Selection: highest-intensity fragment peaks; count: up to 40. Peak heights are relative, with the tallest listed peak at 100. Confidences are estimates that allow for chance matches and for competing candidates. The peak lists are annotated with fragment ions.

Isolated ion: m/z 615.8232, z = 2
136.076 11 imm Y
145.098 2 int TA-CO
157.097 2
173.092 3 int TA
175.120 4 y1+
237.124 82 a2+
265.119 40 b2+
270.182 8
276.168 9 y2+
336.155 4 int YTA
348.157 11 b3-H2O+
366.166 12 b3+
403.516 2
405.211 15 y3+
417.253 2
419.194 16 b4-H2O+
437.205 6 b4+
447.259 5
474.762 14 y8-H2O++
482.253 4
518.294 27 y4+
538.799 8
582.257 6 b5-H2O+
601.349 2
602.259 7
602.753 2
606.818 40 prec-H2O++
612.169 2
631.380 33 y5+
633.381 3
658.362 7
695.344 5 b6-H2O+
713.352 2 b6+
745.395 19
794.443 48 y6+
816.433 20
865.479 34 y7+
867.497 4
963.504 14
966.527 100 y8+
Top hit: TYTAYLIETR
Match probability: 99%
Modified residues: none; Formula: C56H87N13O18; Precursor error: +2.1 ppm; Explained intensity: 82%; Protein match: Sorting nexin-4 (SNX4, O95219); Position in protein: 79-88; Protein's organism: Homo sapiens; Observed mass: 1229.632 Da; Order not fixed by the main ion series: T1-Y2

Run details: Derived from Homo sapiens. The data were collected using HCD fragmentation.